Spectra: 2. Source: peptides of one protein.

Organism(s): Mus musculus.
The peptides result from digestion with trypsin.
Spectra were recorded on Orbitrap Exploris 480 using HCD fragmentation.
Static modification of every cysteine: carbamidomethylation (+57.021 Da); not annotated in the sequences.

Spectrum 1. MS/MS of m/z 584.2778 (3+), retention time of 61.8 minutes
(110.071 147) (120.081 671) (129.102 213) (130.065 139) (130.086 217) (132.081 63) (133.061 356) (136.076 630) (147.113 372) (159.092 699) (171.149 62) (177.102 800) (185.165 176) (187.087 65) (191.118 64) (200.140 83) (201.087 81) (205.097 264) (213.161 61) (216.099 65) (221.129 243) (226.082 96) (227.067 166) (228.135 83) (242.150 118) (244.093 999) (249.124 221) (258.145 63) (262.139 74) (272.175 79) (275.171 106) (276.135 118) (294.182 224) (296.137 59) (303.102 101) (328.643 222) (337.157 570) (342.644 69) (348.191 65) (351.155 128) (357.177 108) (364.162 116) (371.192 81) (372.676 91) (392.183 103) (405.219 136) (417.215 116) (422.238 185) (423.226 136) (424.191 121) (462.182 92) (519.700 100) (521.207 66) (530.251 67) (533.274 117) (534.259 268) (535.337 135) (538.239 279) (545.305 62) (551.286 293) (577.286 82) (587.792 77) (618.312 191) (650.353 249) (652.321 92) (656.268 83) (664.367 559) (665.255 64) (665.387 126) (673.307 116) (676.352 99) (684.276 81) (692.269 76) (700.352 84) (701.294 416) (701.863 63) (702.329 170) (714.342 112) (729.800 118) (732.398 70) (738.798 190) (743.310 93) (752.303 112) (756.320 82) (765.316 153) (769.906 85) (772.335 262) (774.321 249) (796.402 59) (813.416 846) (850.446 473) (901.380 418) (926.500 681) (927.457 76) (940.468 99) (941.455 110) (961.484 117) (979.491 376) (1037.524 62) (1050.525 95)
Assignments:
H immonium 110.071
F immonium 120.081
y1-H2O 129.102
y1-NH3 130.086
Y immonium 136.076
y1 147.113
W immonium 159.092
y2 294.182
b3 296.137
b6-NH3 2+ 342.644
b6 2+ 351.155
int. LQE 371.192
y3-H2O 405.219
y6-NH3 2+ 417.215
y3 423.226
b4 424.191
b5-NH3 521.207
y4-H2O 533.274
y4-NH3 534.259
b5 538.239
y4 551.286
y5 664.367
a6 673.307
b6-NH3 684.276
b6 701.294
b7 772.335
y6 850.446
b8 901.380
y7-H2O 961.484
y7 979.491
y8 1050.525
Proposed peptides:
#1 SAHQNYAEWLQEFK - 99%

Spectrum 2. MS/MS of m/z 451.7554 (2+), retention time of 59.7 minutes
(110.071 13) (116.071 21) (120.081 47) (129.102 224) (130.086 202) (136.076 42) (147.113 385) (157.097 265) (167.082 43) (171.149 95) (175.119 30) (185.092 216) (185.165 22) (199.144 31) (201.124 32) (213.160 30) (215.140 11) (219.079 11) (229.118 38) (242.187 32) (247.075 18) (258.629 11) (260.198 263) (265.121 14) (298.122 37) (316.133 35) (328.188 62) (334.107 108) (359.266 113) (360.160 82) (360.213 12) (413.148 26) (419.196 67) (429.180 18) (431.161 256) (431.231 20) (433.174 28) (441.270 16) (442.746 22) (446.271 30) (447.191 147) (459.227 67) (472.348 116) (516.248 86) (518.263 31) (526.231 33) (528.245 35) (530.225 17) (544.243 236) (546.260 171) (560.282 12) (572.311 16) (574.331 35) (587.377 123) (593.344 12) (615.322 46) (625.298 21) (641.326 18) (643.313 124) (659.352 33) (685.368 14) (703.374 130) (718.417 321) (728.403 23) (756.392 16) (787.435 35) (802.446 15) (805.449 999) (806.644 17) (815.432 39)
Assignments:
y1-H2O 129.102
y1-NH3 130.086
y1 147.113
a2 157.097
b2-H2O 167.082
b2 185.092
int. IV-CO 185.165
int. DI-CO 201.124
int. IV 213.160
int. SM 219.079
int. DI 229.118
y2-H2O 242.187
int. MD 247.075
y2 260.198
b3-H2O 298.122
b3 316.133
int. DIV 328.188
int. SMD 334.107
y3 359.266
int. MDI 360.160
b4-H2O 413.148
b4 431.161
int. DIVL 441.270
p-H2O 2+ 442.746
int. SMDI 447.191
int. MDIV 459.227
y4 472.348
a5 516.248
b5-H2O 526.231
b5 544.243
y5 587.377
a6 615.322
b6-H2O 625.298
b6 643.313
y6 718.417
a7 728.403
b7 756.392
y7-H2O 787.435
y7 805.449
Proposed peptides:
#1 PSMDIVLK - 99%

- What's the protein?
  Ribosome-binding protein 1 (Rrbp1, Q99PL5).